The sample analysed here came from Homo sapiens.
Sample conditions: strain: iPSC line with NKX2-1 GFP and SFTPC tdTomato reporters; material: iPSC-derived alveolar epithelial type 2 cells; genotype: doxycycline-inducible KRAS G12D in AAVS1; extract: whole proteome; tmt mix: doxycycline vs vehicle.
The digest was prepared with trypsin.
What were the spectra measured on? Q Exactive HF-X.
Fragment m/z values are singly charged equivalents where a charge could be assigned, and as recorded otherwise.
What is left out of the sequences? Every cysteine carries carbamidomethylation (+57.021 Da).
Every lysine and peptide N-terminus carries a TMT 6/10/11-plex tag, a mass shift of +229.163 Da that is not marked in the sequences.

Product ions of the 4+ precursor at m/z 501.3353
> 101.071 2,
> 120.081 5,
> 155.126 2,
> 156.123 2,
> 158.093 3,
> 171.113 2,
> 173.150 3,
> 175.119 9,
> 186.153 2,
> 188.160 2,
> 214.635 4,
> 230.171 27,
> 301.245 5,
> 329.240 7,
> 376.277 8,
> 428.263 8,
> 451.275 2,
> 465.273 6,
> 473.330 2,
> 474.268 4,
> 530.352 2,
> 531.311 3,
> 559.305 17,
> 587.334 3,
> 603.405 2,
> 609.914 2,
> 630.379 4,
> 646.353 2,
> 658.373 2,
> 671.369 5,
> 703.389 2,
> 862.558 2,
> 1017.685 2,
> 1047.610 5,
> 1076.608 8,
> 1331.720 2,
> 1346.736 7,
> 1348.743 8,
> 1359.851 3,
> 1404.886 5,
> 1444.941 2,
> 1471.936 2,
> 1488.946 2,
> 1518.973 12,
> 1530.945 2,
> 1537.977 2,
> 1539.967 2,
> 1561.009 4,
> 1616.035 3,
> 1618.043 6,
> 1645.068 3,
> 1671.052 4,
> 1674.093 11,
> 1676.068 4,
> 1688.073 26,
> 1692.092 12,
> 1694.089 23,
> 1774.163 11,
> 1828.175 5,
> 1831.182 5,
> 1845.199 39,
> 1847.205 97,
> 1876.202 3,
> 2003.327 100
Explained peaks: 230.17 cleaved tag; 301.25 a1; 329.24 b1; 376.28 y1; 603.41 y3; 1017.69 y5; 1561.01 y8; 1674.09 y9
Proposed peptides:
1. VLGEKGKNIK, very likely
Mods: only the fixed ones
Molecular formula: C80[13C]16H168N18[15N]4O22
Calculated mass: 2001.3122 Da
Precursor error: -0.0 ppm
Bond coverage: 5 of 9
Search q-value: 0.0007
Protein match: Pyruvate kinase PKM (PKM, P14618)
Protein's organism: Homo sapiens
Stretches of unproven order: G3-K5, G6-K7, N8-I9